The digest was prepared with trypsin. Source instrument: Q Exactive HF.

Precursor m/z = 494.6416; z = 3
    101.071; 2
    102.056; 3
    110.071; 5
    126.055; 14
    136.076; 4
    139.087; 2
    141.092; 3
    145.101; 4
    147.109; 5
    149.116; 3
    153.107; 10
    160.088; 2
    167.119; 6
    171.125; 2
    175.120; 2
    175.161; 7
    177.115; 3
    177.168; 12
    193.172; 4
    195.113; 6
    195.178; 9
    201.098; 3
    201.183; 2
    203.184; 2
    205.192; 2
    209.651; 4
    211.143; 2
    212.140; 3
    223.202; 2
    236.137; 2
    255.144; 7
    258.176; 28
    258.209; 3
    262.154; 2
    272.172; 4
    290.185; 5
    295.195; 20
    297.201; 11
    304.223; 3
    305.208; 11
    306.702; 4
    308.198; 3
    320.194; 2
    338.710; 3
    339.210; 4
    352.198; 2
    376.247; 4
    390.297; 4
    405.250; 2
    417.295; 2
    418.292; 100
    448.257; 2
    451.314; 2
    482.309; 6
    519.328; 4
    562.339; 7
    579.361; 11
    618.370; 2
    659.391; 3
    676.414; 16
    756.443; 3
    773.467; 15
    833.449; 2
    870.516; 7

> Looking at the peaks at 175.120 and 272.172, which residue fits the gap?
Taking the difference yields 97.052, in agreement with proline (P), residue mass 97.053.

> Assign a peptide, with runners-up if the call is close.
[iTRAQ8plex]-LPPPPPPPLPR
Estimated confidence: 0.99
Alternatives: none

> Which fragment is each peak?
175.120	y1
272.172	y2
482.309	y4
579.361	y5
290.185	y5^2
676.414	y6
338.710	y6^2
773.467	y7
870.516	y8
418.292	b1
255.144	y2-NH3
562.339	y5-NH3
659.391	y6-NH3
756.443	y7-NH3
390.297	a1
167.119	internal PP-CO
195.113	internal PP
211.143	internal PL
308.198	internal PPL
405.250	internal PPPL

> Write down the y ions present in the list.
y1, y2, y4, y5, y6, y7 and y8.